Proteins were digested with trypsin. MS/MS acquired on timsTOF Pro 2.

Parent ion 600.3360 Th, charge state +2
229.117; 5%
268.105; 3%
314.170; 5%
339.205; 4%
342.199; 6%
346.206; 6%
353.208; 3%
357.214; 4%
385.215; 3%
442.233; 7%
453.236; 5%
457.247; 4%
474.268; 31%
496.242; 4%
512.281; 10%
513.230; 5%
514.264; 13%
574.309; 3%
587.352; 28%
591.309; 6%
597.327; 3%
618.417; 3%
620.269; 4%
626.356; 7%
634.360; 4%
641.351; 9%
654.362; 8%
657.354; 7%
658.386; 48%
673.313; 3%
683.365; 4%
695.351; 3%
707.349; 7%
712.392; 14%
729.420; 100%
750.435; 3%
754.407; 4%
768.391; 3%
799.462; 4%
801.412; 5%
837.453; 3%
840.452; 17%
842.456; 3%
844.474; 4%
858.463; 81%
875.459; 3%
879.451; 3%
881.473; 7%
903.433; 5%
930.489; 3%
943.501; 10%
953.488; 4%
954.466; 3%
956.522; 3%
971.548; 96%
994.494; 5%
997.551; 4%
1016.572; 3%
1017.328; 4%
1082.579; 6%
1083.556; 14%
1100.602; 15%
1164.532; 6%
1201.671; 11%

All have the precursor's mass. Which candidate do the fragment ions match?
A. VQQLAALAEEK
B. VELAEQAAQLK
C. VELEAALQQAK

Answer: C

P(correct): 99%
Marked peaks:
346.206 → y3
474.268 → y4
587.352 → y5
658.386 → y6
729.420 → y7
858.463 → y8
971.548 → y9
1100.602 → y10
229.117 → b2
342.199 → b3
641.351 → y6-NH3
712.392 → y7-NH3
840.452 → y8-H2O
1082.579 → y10-H2O
1083.556 → y10-NH3
453.236 → b4-H2O
314.170 → int(LEA)